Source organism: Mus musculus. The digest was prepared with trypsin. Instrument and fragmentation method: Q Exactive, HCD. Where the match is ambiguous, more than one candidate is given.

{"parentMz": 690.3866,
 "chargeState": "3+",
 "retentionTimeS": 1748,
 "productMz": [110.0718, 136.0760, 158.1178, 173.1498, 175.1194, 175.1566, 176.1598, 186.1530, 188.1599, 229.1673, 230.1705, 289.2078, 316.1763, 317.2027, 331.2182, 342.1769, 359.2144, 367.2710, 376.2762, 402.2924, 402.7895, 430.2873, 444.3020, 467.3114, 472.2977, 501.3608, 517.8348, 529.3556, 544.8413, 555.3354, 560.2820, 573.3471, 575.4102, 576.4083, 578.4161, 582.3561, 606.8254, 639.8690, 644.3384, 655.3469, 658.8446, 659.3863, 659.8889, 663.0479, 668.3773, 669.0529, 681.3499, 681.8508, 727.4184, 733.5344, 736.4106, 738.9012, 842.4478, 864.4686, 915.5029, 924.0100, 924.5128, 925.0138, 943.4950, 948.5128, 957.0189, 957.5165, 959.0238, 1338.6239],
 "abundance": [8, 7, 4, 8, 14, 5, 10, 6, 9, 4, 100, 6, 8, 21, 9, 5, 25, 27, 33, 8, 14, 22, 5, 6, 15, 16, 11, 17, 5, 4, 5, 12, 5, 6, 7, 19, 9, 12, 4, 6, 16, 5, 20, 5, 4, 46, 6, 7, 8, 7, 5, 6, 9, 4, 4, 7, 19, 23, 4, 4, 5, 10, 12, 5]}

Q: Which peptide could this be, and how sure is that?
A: (+229.16)-SLVM(+15.99)DDETEAK(+229.16)K(+229.16)
P(correct): 0.99

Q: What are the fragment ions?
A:
intact tag	230.1705
precursor-CH4SO^3	669.0529
y1	376.2762
y2^2	367.2710
b2	430.2873
b1	317.2027
y6^2	582.3561
b3	529.3556
a3	501.3608
y3^2	402.7895
y6-H2O^2	573.3471
y7^2	639.8690
y5^2	517.8348
b6-CH4SO	842.4478
a2	402.2924
b5-CH4SO	727.4184
y2	733.5344
y4^2	467.3114
a1	289.2078

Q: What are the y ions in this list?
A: y1, y2, y3, y4, y5, y6 and y7.

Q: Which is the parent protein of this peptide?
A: Nexilin (Nexn, Q7TPW1), residues 159 to 170.